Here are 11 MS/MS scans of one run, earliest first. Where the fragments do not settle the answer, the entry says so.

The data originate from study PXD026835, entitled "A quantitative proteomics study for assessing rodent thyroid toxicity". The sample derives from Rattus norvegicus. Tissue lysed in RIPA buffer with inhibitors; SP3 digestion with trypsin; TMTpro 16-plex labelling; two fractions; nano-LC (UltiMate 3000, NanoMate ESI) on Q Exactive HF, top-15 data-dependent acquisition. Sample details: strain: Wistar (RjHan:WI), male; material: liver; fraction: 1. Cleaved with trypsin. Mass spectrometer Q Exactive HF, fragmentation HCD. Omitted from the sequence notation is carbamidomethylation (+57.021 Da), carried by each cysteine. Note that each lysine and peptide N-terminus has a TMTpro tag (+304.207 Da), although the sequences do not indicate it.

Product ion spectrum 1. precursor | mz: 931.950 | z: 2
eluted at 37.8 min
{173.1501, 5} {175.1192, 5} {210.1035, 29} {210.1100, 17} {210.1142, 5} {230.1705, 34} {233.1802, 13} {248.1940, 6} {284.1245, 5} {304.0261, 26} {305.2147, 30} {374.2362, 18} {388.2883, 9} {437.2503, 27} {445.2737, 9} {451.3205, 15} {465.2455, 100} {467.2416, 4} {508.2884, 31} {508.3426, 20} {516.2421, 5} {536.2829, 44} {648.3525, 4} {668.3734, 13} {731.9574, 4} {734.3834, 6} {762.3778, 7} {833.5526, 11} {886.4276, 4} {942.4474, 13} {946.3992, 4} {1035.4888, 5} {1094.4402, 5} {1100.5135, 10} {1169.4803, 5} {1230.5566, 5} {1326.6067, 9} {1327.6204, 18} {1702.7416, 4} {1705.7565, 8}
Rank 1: CAPEGTGGCCGK at M+1 [almost certain, 99%]
Matched peaks:
| m/z | ion |
|---|---|
| 451.32 | y1 |
| 508.34 | y2 |
| 668.37 | y3 |
| 942.45 | y6 |
| 1100.51 | y8 |
| 1326.61 | y10 |
| 465.25 | b1 |
| 536.28 | b2 |
| 762.38 | b4 |
| 437.25 | a1 |
| 508.29 | a2 |
| 734.38 | a4 |
| 284.12 | internal PEG |
| 305.21 | tag ion |
| 1327.62 | y10 iso1 |

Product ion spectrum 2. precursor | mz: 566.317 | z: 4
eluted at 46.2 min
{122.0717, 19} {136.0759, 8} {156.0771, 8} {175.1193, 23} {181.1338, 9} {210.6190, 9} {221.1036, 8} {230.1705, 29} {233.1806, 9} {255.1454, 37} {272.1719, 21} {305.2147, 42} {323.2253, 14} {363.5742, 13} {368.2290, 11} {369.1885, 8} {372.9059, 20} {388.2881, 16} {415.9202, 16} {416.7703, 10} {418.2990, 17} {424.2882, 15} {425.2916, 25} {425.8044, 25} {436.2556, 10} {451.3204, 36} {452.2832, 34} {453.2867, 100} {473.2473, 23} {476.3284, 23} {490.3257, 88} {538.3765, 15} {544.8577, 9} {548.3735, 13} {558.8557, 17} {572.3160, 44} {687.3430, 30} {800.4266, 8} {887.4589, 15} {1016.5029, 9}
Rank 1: IKEHEESLDVSNPR at M+1 [almost certain, 99%]
Matched peaks:
| m/z | ion |
|---|---|
| 175.12 | y1 |
| 272.17 | y2 |
| 473.25 | y4 |
| 572.32 | y5 |
| 687.34 | y6 |
| 800.43 | y7 |
| 887.46 | y8 |
| 1016.50 | y9 |
| 418.30 | b1 |
| 425.80 | b2^2 |
| 490.33 | b3^2 |
| 558.86 | b4^2 |
| 372.91 | b4^3 |
| 415.92 | b5^3 |
| 255.15 | y2-NH3 |
| 369.19 | y3-NH3 |
| 305.21 | tag ion |

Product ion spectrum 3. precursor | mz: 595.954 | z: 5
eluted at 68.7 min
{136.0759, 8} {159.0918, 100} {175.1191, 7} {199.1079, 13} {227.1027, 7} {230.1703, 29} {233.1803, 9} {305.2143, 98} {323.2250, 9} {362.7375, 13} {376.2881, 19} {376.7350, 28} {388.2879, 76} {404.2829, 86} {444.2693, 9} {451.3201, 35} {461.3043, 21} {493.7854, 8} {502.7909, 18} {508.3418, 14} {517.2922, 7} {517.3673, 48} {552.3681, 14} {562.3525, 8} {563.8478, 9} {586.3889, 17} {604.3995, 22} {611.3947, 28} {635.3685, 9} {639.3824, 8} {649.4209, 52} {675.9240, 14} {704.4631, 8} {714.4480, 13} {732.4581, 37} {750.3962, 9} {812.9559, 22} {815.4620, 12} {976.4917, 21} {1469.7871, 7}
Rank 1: VLSQWKPEDSKDPTK at M+1 [almost certain, 99%]
Matched peaks:
| m/z | ion |
|---|---|
| 451.32 | y1 |
| 552.37 | y2 |
| 649.42 | y3 |
| 812.96 | y9^2 |
| 404.28 | b1 |
| 517.37 | b2 |
| 604.40 | b3 |
| 732.46 | b4 |
| 675.92 | b6^2 |
| 586.39 | b3-H2O |
| 714.45 | b4-H2O |
| 376.29 | a1 |
| 704.46 | a4 |
| 199.11 | internal PT |
| 227.10 | internal PE |
| 635.37 | internal DSK |
| 750.40 | internal DSKD |
| 976.49 | internal PEDSKD |
| 159.09 | immonium W |
| 305.21 | tag ion |

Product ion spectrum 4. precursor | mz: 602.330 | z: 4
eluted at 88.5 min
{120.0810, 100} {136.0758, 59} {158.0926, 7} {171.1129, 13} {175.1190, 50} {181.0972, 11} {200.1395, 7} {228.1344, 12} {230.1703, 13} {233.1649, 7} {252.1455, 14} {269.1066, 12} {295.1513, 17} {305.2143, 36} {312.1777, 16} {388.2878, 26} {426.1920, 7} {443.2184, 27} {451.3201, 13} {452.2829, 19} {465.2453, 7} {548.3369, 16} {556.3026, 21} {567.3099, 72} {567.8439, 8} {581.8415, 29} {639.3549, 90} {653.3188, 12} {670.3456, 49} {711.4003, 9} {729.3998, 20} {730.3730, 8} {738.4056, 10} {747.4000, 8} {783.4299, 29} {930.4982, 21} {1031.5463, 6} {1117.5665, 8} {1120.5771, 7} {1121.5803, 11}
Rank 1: FDYKDPTFLNLMHR at M+1 [almost certain, 99%]
Matched peaks:
| m/z | ion |
|---|---|
| 175.12 | y1 |
| 312.18 | y2 |
| 443.22 | y3 |
| 556.30 | y4 |
| 670.35 | y5 |
| 783.43 | y6 |
| 930.50 | y7 |
| 1031.55 | y8 |
| 452.28 | b1 |
| 567.31 | b2 |
| 730.37 | b3 |
| 581.84 | b4^2 |
| 639.35 | b5^2 |
| 738.41 | b7^2 |
| 158.09 | y1-NH3 |
| 295.15 | y2-NH3 |
| 426.19 | y3-NH3 |
| 653.32 | y5-NH3 |
| 729.40 | b7-H2O^2 |
| 200.14 | internal LN-CO |
| 228.13 | internal LN |
| 269.11 | internal MH |
| 548.34 | internal KD |
| 711.40 | internal DYK |
| 120.08 | immonium F |
| 136.08 | immonium Y |
| 305.21 | tag ion |

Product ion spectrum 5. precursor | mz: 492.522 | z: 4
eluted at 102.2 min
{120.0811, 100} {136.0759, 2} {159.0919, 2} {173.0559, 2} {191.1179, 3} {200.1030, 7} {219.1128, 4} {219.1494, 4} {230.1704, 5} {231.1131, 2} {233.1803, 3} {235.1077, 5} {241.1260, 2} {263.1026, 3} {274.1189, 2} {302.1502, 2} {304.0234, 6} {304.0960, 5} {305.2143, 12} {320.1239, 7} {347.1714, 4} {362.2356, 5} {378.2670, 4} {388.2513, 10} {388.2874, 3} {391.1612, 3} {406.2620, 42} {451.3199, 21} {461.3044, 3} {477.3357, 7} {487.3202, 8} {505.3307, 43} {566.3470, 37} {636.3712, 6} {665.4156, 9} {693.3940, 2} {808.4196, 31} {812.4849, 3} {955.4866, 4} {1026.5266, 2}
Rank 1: TVMGDFAQFVDK at M+1 [almost certain, 99%]
Matched peaks:
| m/z | ion |
|---|---|
| 451.32 | y1 |
| 566.35 | y2 |
| 665.42 | y3 |
| 812.48 | y4 |
| 406.26 | b1 |
| 505.33 | b2 |
| 636.37 | b3 |
| 693.39 | b4 |
| 808.42 | b5 |
| 955.49 | b6 |
| 1026.53 | b7 |
| 487.32 | b2-H2O |
| 378.27 | a1 |
| 477.34 | a2 |
| 173.06 | internal GD |
| 191.12 | internal FA-CO |
| 200.10 | internal AQ |
| 219.11 | internal FA |
| 235.11 | internal DF-CO |
| 263.10 | internal DF |
| 304.10 | internal MGD |
| 320.12 | internal GDF |
| 347.17 | internal FAQ |
| 391.16 | internal GDFA |
| 120.08 | immonium F |
| 305.21 | tag ion |

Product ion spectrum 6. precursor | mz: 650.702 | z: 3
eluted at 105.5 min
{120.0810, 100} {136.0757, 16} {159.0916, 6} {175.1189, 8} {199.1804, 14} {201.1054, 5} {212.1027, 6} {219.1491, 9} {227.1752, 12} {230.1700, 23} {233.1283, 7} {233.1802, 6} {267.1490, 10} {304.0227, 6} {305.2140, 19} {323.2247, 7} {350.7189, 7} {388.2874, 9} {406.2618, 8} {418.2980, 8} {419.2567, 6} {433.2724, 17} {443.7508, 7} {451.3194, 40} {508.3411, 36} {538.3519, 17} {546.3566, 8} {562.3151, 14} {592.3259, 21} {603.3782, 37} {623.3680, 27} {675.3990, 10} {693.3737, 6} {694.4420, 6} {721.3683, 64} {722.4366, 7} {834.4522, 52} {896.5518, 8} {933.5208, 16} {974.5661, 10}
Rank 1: TADELVFFVN[Deamidated]GK at M+1 [highly likely, 90%]
Matched peaks:
| m/z | ion |
|---|---|
| 451.32 | y1 |
| 508.34 | y2 |
| 623.37 | y3 |
| 722.44 | y4 |
| 406.26 | b1 |
| 592.33 | b3 |
| 721.37 | b4 |
| 834.45 | b5 |
| 933.52 | b6 |
| 693.37 | a4 |
| 120.08 | immonium F |
| 305.21 | tag ion |

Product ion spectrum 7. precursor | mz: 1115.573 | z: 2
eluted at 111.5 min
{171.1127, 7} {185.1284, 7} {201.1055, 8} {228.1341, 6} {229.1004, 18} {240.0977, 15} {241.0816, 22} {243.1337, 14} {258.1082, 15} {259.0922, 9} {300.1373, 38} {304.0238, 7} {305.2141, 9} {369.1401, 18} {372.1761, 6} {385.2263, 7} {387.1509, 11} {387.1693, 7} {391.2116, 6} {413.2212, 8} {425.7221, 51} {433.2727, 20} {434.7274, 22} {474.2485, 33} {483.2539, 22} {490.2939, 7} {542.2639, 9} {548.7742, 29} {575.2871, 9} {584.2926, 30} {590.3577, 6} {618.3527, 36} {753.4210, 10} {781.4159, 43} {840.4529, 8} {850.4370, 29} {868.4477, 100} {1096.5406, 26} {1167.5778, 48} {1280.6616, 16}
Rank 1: QGQYSPMAIEEQVAVIY [almost certain, 99%]
Matched peaks:
| m/z | ion |
|---|---|
| 433.27 | b1 |
| 490.29 | b2 |
| 618.35 | b3 |
| 781.42 | b4 |
| 868.45 | b5 |
| 1096.54 | b7 |
| 1167.58 | b8 |
| 1280.66 | b9 |
| 850.44 | b5-H2O |
| 590.36 | a3 |
| 753.42 | a4 |
| 840.45 | a5 |
| 171.11 | internal VA |
| 185.13 | internal AI |
| 201.11 | internal PM-CO |
| 228.13 | internal QV |
| 229.10 | internal PM |
| 240.10 | internal EQ-H2O |
| 241.08 | internal EE-H2O |
| 243.13 | internal IE |
| 258.11 | internal EQ |
| 259.09 | internal EE |
| 300.14 | internal PMA |
| 369.14 | internal EEQ-H2O |
| 372.18 | internal IEE |
| 387.15 | internal EEQ |
| 387.17 | internal SPMA |
| 413.22 | internal PMAI |
| 542.26 | internal PMAIE |
| 305.21 | tag ion |

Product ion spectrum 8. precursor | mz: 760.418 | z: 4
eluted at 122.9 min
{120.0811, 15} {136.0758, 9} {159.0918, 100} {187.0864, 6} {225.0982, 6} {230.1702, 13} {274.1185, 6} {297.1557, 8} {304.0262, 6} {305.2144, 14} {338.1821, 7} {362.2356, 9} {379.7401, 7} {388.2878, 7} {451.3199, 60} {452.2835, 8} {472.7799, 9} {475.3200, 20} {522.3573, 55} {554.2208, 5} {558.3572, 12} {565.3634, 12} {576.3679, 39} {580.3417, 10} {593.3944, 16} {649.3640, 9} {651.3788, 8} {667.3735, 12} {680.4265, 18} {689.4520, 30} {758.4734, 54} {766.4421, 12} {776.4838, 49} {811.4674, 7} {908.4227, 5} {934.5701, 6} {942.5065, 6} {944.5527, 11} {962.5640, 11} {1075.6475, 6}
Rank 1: GLTLSWIGDGNNILHSIMMSAAK at M+1 [almost certain, 98%]
Matched peaks:
| m/z | ion |
|---|---|
| 451.32 | y1 |
| 522.36 | y2 |
| 593.39 | y3 |
| 680.43 | y4 |
| 811.47 | y5 |
| 942.51 | y6 |
| 362.24 | b1 |
| 475.32 | b2 |
| 576.37 | b3 |
| 689.45 | b4 |
| 776.48 | b5 |
| 962.56 | b6 |
| 1075.65 | b7 |
| 558.36 | b3-H2O |
| 758.47 | b5-H2O |
| 944.55 | b6-H2O |
| 934.57 | a6 |
| 225.10 | internal HS |
| 274.12 | internal SW |
| 338.18 | internal LHS |
| 159.09 | immonium W |
| 305.21 | tag ion |

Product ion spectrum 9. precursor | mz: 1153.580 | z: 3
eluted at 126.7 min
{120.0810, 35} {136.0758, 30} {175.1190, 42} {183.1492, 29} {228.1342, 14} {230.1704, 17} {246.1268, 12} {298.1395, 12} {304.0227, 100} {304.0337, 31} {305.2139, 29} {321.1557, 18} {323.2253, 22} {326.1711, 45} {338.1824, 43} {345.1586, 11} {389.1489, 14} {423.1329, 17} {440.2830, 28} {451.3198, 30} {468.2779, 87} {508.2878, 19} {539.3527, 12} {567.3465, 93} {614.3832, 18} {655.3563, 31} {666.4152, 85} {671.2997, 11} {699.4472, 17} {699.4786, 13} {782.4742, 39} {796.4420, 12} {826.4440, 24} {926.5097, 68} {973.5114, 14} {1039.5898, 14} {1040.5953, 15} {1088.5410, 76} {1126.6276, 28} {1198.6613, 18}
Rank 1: YVVCFDPLDGSSNIDCLASIGTIFGIYR at M+2 [highly likely, 90%]
Matched peaks:
| m/z | ion |
|---|---|
| 175.12 | y1 |
| 338.18 | y2 |
| 508.29 | y4 |
| 655.36 | y5 |
| 926.51 | y8 |
| 1039.59 | y9 |
| 1126.63 | y10 |
| 468.28 | b1 |
| 567.35 | b2 |
| 666.42 | b3 |
| 826.44 | b4 |
| 973.51 | b5 |
| 1088.54 | b6 |
| 321.16 | y2-NH3 |
| 440.28 | a1 |
| 539.35 | a2 |
| 228.13 | internal NI |
| 326.17 | internal DPL |
| 345.16 | internal CLA |
| 389.15 | internal IDC |
| 423.13 | internal CFD |
| 120.08 | immonium F |
| 136.08 | immonium Y |
| 305.21 | tag ion |
| 1040.60 | y9 iso1 |

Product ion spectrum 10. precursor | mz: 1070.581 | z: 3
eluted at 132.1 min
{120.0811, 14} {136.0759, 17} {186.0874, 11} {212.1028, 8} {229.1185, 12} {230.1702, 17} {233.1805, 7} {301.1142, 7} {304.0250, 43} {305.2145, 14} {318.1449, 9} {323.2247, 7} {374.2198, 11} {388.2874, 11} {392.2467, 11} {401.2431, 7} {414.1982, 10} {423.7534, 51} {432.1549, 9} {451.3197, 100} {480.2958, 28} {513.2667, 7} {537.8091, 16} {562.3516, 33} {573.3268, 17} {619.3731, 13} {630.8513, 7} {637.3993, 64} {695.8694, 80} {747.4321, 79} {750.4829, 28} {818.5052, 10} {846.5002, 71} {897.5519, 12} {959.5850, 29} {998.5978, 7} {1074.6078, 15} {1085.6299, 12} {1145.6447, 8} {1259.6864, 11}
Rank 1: SGLGQVIDANMVEGTAYLSTFLWK at M+1 [almost certain, 99%]
Matched peaks:
| m/z | ion |
|---|---|
| 451.32 | y1 |
| 637.40 | y2 |
| 750.48 | y3 |
| 897.55 | y4 |
| 998.60 | y5 |
| 1085.63 | y6 |
| 392.25 | b1 |
| 562.35 | b3 |
| 619.37 | b4 |
| 747.43 | b5 |
| 846.50 | b6 |
| 959.59 | b7 |
| 1074.61 | b8 |
| 1145.64 | b9 |
| 1259.69 | b10 |
| 818.51 | a6 |
| 186.09 | internal GQ |
| 229.12 | internal ID |
| 301.11 | internal DAN |
| 414.20 | internal IDAN |
| 432.15 | internal DANM |
| 120.08 | immonium F |
| 136.08 | immonium Y |
| 305.21 | tag ion |

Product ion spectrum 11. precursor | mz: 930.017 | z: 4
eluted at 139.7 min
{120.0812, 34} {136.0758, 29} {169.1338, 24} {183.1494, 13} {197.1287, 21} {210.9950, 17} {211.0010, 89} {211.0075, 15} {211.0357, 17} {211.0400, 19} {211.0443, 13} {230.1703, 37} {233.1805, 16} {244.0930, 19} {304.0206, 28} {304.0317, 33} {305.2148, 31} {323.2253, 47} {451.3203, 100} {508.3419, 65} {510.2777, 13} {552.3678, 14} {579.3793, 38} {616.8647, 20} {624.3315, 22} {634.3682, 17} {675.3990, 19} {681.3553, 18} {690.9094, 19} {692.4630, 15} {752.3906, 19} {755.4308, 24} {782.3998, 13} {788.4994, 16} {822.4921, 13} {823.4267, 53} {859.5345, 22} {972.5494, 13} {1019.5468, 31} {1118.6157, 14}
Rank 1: GFDQAPVVNESGAILGMVTLGNM[Oxidation]LSSLLAGK at M+3 [about even, 50%] / GFDQAPVVNESGAILGM[Oxidation]VTLGNMLSSLLAGK at M+3 [less likely, 35%]
The site of the modification is ambiguous.
Matched peaks (first sequence):
| m/z | ion |
|---|---|
| 451.32 | y1 |
| 508.34 | y2 |
| 579.38 | y3 |
| 692.46 | y4 |
| 624.33 | b3 |
| 752.39 | b4 |
| 823.43 | b5 |
| 1019.55 | b7 |
| 1118.62 | b8 |
| 120.08 | immonium F |
| 305.21 | tag ion |